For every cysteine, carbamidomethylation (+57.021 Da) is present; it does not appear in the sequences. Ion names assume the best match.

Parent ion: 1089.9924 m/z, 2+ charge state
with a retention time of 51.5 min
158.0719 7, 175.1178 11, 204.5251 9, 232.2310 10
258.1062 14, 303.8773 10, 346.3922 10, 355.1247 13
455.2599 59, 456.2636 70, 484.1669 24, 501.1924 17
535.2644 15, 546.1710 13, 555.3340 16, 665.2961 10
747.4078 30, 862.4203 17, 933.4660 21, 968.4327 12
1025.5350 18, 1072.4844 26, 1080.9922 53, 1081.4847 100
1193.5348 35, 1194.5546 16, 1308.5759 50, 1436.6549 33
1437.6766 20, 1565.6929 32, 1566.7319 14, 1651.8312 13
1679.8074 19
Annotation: 175.12 (y1); 747.41 (y6); 862.42 (y7); 933.47 (y8); 1193.53 (y10); 1308.58 (y11); 1436.65 (y12); 1565.69 (y13); 968.43 (y16^2); 501.19 (b4); 355.12 (b3-NH3); 484.17 (b4-NH3); 1080.99 (precursor-H2O^2); 1081.48 (precursor-NH3^2); 258.11 (internal-QE)
Possible identities:
- QDQELEKDMEADQTTLER - 0.99
Elemental formula: C87H143N25O38S | Precursor error: -2.0 ppm | Share of listed intensity explained: 57% | Bonds covered: 10 of 17 | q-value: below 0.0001 | From protein: ATP-binding cassette sub-family C member 9 (ABCC9, O60706) | Residues: 917-934 | Species: Homo sapiens | Measured neutral mass: 2177.970 Da

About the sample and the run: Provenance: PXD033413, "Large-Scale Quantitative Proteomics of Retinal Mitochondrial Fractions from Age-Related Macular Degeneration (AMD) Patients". Material from Homo sapiens was analysed. Recorded for this sample: material: retinal pigment epithelium, organelle-enriched fraction; clinical group: early AMD (Minnesota Grading System stage 2). The digest was prepared with trypsin. The peptides were measured on Orbitrap Fusion Lumos.